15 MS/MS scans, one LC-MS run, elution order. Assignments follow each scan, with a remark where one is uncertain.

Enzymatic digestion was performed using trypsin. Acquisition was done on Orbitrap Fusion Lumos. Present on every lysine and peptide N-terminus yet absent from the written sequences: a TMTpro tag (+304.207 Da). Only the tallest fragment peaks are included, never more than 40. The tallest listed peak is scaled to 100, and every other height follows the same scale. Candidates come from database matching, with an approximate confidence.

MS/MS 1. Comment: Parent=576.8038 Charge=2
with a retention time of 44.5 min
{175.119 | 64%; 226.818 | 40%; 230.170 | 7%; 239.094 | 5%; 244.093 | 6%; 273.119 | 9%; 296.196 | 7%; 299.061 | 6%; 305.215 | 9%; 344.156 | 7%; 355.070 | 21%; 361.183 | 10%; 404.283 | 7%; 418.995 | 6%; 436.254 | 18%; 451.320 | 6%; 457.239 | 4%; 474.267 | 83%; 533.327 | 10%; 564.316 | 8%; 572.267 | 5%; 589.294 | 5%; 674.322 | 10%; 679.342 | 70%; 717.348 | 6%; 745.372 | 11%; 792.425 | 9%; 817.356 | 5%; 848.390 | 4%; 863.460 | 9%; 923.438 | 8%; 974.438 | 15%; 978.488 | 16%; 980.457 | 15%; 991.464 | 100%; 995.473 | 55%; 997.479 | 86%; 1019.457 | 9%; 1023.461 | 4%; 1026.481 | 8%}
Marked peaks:
y1 +R 175.12
y3 +AD 361.18
y4 +I 474.27
y5 +D 589.29
y6 +Q 717.35
b1 +M 436.25
b2 +Q 564.32
b3 +D 679.34
b4 +I 792.43
b5 +A 863.46
b6 +D 978.49
y2-NH3 273.12
y3-NH3 344.16
y4-NH3 457.24
y5-NH3 572.27
internal QD 244.09
tag ion 305.22
Suggested sequence: MQDIADR
Assignment confidence: probable
Other contenders: MQDLADR (outside chance)
I/L variants: identical fragment masses.
Theoretical neutral mass: 1151.5929 Da
Matched intensity: 43%
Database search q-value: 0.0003

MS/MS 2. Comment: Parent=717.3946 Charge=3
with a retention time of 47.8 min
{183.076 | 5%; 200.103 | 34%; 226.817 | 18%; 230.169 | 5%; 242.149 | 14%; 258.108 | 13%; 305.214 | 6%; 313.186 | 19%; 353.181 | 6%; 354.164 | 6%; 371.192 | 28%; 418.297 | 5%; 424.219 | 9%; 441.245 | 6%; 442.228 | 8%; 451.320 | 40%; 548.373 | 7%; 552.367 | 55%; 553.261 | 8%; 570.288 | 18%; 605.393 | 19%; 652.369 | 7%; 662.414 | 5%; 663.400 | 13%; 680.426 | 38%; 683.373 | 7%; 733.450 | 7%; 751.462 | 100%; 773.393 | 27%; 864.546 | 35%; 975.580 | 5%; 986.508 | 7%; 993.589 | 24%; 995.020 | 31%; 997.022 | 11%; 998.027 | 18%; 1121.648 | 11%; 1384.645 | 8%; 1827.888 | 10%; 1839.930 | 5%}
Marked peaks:
y1 +K 451.32
y2 +P 548.37
y3 +G 605.39
y9 2+ 652.37
b1 +L 418.30
b11 2+ 773.39
tag ion 305.21
Suggested sequence: LEQGDREGLQDGPK
Assignment confidence: probable
Theoretical neutral mass: 2149.1624 Da
Matched intensity: 16%
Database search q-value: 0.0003

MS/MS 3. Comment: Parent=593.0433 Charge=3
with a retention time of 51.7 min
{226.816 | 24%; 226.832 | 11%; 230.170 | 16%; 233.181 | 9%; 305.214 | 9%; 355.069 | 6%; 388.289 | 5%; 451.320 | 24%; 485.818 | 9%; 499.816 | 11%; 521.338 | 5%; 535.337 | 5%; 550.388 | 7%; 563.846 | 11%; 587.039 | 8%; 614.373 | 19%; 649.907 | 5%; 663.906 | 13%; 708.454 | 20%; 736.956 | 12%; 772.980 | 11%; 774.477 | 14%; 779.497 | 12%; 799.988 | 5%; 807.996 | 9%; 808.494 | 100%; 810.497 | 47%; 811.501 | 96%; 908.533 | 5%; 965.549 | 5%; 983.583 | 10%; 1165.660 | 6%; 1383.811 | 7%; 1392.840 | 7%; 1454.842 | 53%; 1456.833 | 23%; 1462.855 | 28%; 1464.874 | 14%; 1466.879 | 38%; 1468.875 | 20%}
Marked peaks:
y1 +K 451.32
y2 +V 550.39
y4 +GT 708.45
y5 +A 779.50
y7 +GF 983.58
b4 2+ 499.82
b5 2+ +A 535.34
b6 2+ +G 563.85
b7 2+ +T 614.37
b8 2+ +V 663.91
p-H2O 3+ 587.04
tag ion 305.21
Suggested sequence: GKGFAGTVK
Assignment confidence: secure
Theoretical neutral mass: 1776.1079 Da
Matched intensity: 20%
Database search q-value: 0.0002

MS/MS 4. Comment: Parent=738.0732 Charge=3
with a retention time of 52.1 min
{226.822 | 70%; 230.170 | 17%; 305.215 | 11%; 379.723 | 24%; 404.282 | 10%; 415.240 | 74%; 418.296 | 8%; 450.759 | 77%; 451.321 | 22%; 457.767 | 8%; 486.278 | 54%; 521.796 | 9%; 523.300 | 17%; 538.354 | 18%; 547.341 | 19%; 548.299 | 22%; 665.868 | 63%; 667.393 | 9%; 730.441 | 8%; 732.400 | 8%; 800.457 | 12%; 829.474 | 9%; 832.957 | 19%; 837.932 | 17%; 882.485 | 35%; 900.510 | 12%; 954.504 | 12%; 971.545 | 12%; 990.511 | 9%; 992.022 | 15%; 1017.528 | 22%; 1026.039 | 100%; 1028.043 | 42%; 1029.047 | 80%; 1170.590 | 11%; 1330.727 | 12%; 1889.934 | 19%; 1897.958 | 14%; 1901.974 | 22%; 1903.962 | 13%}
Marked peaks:
y1 +K 451.32
y2 +S 538.35
y3 +E 667.39
y5 +TN 882.49
y12 2+ 832.96
b3 +GGE 548.30
b7 2+ 523.30
b10 +VAD 1330.73
b10 2+ 665.87
b13 2+ +TNE 837.93
b5-NH3 800.46
p-NH3 3+ 732.40
tag ion 305.22
Suggested sequence: GGELRVEVADTNESK
Assignment confidence: probable
Theoretical neutral mass: 2211.1992 Da
Matched intensity: 26%
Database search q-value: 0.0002

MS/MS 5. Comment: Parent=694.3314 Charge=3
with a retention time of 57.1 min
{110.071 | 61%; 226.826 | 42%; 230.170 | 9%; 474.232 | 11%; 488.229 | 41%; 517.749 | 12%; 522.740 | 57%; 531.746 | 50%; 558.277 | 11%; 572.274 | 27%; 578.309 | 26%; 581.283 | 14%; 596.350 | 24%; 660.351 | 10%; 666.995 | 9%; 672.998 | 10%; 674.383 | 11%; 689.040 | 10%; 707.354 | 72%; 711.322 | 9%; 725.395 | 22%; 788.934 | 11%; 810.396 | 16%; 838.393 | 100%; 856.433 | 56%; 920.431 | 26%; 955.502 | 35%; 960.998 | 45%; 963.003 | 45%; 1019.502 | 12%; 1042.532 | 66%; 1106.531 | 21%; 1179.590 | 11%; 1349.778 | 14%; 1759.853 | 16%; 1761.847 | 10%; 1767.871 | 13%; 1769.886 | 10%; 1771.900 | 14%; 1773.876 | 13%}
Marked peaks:
y6 660.35
y8 +ME 920.43
y9 +V 1019.50
y10 +S 1106.53
b3 +TGD 578.31
b4 +E 707.35
b5 +M 838.39
b6 2+ +H 488.23
b7 2+ +S 531.75
b8 2+ +V 581.28
b10 2+ +ME 711.32
y6-CH4SO 596.35
y7-CH4SO 725.40
y8-CH4SO 856.43
y9-CH4SO 955.50
y10-CH4SO 1042.53
y11-CH4SO 1179.59
b7-H2O 2+ 522.74
b8-H2O 2+ 572.27
a5 810.40
p-CH4SO 3+ 673.00
immonium H 110.07
Suggested sequence: TGDEMHSVMEAGPM[Oxidation]LR
Assignment confidence: probable
Theoretical neutral mass: 2079.9712 Da
Matched intensity: 71%
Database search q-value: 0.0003

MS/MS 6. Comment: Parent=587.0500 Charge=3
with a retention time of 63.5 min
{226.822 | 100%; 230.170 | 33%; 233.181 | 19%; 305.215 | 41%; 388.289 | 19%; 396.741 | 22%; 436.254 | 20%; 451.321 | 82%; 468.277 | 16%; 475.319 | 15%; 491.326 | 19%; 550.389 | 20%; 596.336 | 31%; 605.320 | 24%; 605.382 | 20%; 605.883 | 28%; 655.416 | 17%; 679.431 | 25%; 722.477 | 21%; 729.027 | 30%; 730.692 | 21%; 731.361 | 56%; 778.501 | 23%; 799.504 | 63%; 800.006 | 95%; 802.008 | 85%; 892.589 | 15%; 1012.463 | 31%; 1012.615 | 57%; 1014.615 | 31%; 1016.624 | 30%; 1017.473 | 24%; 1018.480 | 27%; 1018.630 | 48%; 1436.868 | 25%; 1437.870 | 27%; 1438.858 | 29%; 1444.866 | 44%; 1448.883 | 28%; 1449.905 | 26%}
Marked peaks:
y1 +K 451.32
y2 +V 550.39
y3 +E 679.43
y4 +V 778.50
b1 +M 436.25
b3 2+ +KI 491.33
b5 2+ +VE 605.38
tag ion 305.22
b5 2+ isotope 605.88
Suggested sequence: MKIVEVK
Assignment confidence: secure
Theoretical neutral mass: 1758.1259 Da
Matched intensity: 20%
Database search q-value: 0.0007

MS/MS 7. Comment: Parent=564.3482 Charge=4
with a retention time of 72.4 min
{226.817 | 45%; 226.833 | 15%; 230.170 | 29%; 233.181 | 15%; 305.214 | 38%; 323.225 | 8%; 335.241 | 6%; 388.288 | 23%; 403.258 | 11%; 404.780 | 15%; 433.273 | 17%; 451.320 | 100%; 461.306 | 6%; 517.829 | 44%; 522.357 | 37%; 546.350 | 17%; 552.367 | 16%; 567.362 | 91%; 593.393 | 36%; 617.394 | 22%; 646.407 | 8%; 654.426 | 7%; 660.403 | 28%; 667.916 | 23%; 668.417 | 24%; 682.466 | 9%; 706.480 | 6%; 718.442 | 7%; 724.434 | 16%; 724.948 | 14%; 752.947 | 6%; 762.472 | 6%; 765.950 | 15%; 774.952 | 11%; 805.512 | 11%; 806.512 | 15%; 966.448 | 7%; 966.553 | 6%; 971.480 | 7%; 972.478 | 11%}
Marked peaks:
y1 +K 451.32
y2 +A 522.36
y3 +A 593.39
y4 +L 706.48
b2 2+ +AK 404.78
b4 2+ +PE 517.83
b5 2+ +V 567.36
b6 2+ +W 660.40
b7 2+ +Q 724.43
b8 2+ +T 774.95
b8-H2O 2+ 765.95
tag ion 305.21
Suggested sequence: AKPEVWQTLAAK
Assignment confidence: secure
Theoretical neutral mass: 2253.3667 Da
Matched intensity: 53%
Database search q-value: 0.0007

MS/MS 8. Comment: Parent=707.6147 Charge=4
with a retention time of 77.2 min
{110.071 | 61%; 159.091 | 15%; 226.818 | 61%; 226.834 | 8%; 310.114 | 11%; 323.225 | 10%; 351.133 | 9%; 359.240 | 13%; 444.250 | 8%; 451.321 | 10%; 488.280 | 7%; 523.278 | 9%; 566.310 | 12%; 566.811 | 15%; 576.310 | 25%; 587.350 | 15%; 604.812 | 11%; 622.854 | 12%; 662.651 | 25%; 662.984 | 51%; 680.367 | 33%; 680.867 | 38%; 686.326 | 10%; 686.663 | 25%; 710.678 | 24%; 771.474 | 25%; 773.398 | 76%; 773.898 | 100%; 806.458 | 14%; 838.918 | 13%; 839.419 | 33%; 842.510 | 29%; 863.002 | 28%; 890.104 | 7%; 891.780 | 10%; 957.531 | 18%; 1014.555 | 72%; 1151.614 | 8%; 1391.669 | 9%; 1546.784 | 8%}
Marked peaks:
y3 +AIR 359.24
y4 +E 488.28
y5 +V 587.35
y7 +AL 771.47
y8 +A 842.51
y9 +D 957.53
y10 +G 1014.56
y11 +H 1151.61
y11 2+ 576.31
b5 2+ 444.25
b7 2+ +LM 566.31
b8 2+ +I 622.85
b9 2+ +D 680.37
b11 2+ +GE 773.40
b12 2+ +M 838.92
b15 3+ +HGD 662.65
b16 3+ +A 686.33
internal HGD 310.11
immonium H 110.07
b7 2+ isotope 566.81
b15 3+ isotope 662.98
b9 2+ isotope 680.87
b11 2+ isotope 773.90
Suggested sequence: ERAPELMIDGEMHGDAALVEAIR
Assignment confidence: secure
Theoretical neutral mass: 2826.4329 Da
Matched intensity: 70%
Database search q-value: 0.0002

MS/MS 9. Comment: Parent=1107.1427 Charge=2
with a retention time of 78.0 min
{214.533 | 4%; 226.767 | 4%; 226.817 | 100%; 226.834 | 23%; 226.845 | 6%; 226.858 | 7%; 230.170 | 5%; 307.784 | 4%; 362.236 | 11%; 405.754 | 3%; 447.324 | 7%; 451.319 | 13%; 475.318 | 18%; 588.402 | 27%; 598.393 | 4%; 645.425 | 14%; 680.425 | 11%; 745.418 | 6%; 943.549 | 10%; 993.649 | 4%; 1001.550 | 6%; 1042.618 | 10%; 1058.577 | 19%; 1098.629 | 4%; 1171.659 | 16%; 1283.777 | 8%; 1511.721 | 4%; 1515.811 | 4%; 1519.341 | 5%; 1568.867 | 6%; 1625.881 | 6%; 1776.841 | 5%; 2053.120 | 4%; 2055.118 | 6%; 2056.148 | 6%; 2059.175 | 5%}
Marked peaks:
y1 +K 451.32
y3 +TQ 680.43
y6 +ASY 1001.55
y7 +G 1058.58
y8 +L 1171.66
y12 1568.87
y13 +G 1625.88
b1 +G 362.24
b2 +I 475.32
b3 +L 588.40
b4 +G 645.43
b7 +PNS 943.55
b8 +V 1042.62
a2 447.32
p-NH3 2+ 1098.63
Suggested sequence: GILGPNSVLGASYTQK
Assignment confidence: secure
Theoretical neutral mass: 2212.2713 Da
Matched intensity: 45%
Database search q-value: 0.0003

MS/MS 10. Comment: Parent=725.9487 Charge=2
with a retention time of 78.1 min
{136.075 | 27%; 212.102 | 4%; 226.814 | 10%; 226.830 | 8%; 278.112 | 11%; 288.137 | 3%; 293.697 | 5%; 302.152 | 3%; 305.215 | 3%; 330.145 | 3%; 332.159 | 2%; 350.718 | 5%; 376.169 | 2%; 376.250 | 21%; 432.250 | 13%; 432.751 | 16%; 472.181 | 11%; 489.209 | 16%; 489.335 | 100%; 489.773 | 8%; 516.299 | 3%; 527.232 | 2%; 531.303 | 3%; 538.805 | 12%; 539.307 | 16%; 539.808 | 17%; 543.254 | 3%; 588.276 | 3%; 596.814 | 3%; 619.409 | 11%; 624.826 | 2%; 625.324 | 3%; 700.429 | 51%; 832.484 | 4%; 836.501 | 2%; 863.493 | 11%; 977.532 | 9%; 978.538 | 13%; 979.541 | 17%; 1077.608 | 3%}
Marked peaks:
y3 +PAK 619.41
b4 832.48
tag ion 305.22
Suggested sequence: IWLDPAK
Assignment confidence: uncertain

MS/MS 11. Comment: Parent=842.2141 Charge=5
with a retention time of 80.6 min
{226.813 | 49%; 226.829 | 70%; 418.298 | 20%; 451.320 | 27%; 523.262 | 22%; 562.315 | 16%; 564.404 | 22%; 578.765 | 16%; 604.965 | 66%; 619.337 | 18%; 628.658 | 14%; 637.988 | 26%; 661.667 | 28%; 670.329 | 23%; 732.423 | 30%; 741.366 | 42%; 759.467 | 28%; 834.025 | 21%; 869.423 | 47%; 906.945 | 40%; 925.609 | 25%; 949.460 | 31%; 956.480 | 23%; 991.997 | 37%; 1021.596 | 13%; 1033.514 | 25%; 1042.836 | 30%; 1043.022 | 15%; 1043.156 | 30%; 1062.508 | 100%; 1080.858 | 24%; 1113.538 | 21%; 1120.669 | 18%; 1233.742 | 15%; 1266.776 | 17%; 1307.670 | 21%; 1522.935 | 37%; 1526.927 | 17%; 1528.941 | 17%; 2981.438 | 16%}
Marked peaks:
y4 523.26
y5 +F 670.33
y6 +A 741.37
y7 +Q 869.42
y11 1307.67
y16 2+ 949.46
y18 2+ +PE 1062.51
b3 +AAD 562.32
b4 +G 619.34
b5 +L 732.42
b13 2+ 906.95
b13 3+ 604.97
b14 2+ +V 956.48
b14 3+ 637.99
b15 2+ +A 992.00
b15 3+ 661.67
b25 3+ 1042.84
b27 3+ +LV 1113.54
b16-H2O 2+ 1033.51
Suggested sequence: AADGLWEEHRVEDVATPEGFDRDPELVQAFYNAR
Assignment confidence: probable
Theoretical neutral mass: 4206.0367 Da
Matched intensity: 56%
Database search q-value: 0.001
Another precursor seems to contribute: INQVYVVLK (2+, m/z 842.54): y1 451.32, y2 564.40, b4 759.47, y5 925.61, b6 1021.60, b7 1120.67, b8 1233.74, y8 1266.78

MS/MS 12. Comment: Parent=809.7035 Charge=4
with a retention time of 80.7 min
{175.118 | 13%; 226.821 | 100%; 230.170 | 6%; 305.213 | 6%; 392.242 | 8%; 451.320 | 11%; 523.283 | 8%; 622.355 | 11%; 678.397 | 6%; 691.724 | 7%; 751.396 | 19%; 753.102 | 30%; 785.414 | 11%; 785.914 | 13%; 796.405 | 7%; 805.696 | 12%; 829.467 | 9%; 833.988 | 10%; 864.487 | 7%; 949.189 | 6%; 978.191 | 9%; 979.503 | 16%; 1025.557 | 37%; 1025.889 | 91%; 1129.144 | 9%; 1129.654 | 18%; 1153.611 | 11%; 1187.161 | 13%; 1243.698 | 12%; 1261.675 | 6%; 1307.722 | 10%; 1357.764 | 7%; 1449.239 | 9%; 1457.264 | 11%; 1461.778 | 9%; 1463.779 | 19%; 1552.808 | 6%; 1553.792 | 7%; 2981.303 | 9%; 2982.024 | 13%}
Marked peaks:
y1 +R 175.12
y8 796.41
y11 +FPL 1153.61
y14 2+ +PYR 785.41
y16 3+ +AK 691.72
y18 2+ +AL 1129.14
y18 3+ 753.10
y21 2+ +ELD 1307.72
b1 +S 392.24
b2 +M 523.28
b3 +V 622.36
b4 +E 751.40
b5 +L 864.49
b6 +D 979.50
b10 2+ 833.99
y14-NH3 1552.81
tag ion 305.21
y14 2+ isotope 785.91
y18 2+ isotope 1129.65
Suggested sequence: SMVELDALAKPYRFPLAGVHGAER
Assignment confidence: probable
Theoretical neutral mass: 3234.7833 Da
Matched intensity: 35%
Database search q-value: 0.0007

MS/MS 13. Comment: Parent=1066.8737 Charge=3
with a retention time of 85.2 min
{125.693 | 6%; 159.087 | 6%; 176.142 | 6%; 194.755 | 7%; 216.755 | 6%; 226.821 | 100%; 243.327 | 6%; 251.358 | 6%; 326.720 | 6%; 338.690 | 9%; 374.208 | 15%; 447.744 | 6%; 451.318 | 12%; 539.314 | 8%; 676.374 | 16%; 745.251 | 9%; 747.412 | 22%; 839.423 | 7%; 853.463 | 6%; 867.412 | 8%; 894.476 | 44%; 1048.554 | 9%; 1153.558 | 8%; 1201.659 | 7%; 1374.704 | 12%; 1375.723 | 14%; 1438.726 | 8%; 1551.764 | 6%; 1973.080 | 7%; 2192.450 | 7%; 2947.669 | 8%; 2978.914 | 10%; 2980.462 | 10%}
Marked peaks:
y13 1438.73
b2 +AY 539.31
b3 +H 676.37
b3 2+ 338.69
b4 +A 747.41
b4 2+ 374.21
b5 +F 894.48
b5 2+ 447.74
b8 +PPL 1201.66
y9-CH4SO 1048.55
Suggested sequence: AYHAFPPLTNSAGEPTGAM[Oxidation]YGVLNMLR
Assignment confidence: outside chance
Other contenders: AYHAFPPLTNSAGEPTGAMYGVLNM[Oxidation]LR (outside chance)
The doubt is over which residue is modified.

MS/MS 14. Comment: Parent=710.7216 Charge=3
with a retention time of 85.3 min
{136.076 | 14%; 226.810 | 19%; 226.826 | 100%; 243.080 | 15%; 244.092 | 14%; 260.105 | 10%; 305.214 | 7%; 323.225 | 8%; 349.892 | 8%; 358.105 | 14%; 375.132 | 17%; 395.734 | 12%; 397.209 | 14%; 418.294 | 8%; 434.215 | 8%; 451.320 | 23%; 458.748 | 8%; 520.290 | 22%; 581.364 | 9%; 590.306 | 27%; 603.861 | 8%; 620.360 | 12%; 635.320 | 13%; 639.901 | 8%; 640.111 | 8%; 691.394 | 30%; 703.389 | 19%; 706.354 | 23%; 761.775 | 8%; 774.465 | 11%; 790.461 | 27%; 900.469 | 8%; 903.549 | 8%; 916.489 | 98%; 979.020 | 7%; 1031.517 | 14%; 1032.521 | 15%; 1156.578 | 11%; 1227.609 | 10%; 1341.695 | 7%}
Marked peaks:
y4 434.22
y6 +GV 590.31
y7 +I 703.39
y11 1156.58
y12 +A 1227.61
b3 +SDL 620.36
b4 +A 691.39
b5 +V 790.46
b6 +I 903.55
internal AMG 260.11
tag ion 305.21
Suggested sequence: SDLAVIAAMNHIGVAMGR
Assignment confidence: probable
Theoretical neutral mass: 2129.1410 Da
Matched intensity: 24%
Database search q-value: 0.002

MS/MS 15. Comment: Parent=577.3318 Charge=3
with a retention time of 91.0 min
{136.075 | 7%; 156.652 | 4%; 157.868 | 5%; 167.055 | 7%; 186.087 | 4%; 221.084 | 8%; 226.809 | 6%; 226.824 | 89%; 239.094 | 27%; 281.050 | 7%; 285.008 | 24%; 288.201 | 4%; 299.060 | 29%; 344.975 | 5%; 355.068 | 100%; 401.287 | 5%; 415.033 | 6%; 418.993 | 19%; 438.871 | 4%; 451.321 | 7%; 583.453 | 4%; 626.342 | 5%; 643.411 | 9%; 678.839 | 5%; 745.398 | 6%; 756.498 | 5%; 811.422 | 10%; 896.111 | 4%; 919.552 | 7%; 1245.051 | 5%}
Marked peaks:
y2 +LR 288.20
y3 +L 401.29
y5 +LE 643.41
y6 +L 756.50
y7 +Y 919.55
b3 +TGY 626.34
b5 +GQ 811.42
immonium Y 136.08
Suggested sequence: TGYGQYLLELLR
Assignment confidence: probable
Theoretical neutral mass: 1728.9735 Da
Matched intensity: 12%
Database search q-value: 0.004